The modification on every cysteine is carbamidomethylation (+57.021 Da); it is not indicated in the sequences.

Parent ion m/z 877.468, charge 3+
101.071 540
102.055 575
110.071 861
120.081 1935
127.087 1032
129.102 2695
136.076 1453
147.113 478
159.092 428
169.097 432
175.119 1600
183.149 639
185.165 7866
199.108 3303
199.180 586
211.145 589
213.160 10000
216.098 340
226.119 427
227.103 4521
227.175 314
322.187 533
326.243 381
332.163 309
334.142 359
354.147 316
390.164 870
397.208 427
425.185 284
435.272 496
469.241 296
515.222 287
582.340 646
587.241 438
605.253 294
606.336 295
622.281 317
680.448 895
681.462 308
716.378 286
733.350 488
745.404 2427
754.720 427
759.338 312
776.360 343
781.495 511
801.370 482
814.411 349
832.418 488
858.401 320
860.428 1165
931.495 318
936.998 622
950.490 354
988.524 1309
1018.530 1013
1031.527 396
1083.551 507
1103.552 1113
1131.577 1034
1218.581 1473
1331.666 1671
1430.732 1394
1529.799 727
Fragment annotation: 175.119 -> y(1) +R | 322.187 -> y(2) +F | 435.272 -> y(3) +L | 582.340 -> y(4) +F | 745.404 -> y(5) +Y | 860.428 -> y(6) +D | 988.524 -> y(7) +K | 1103.552 -> y(8) +D | 1218.581 -> y(9) +D | 1331.666 -> y(10) +L | 1430.732 -> y(11) +V | 1529.799 -> y(12) +V | 936.998 -> y(16)²⁺ | 1018.530 -> y(17)²⁺ +Y | 1131.577 -> y(19)²⁺ +PE | 754.720 -> y(19)³⁺ | 216.098 -> internal-GGT | 390.164 -> internal-PEY | 605.253 -> internal-PEYGGT | 102.055 -> immonium E | 120.081 -> immonium F | 136.076 -> immonium Y
Proposed peptides:
1) (+43.01)-VLLPEYGGTKVVLDDKDYFLFR - 99%
Modified residues: carbamylation on the N-terminus
Formula: C124H188N28O35
Theoretical neutral mass: 2629.3792 Da
Intensity explained: 34%
Protein match: 10 kDa heat shock protein, mitochondrial (HSPE1, P61604)
Protein positions: 71-92
Species: Homo sapiens
Stretches of unproven order: V1-L3, P4-E5, G7-K10

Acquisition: The biological material was derived from Homo sapiens. Proteins were cut into peptides with trypsin. Fragmented using HCD.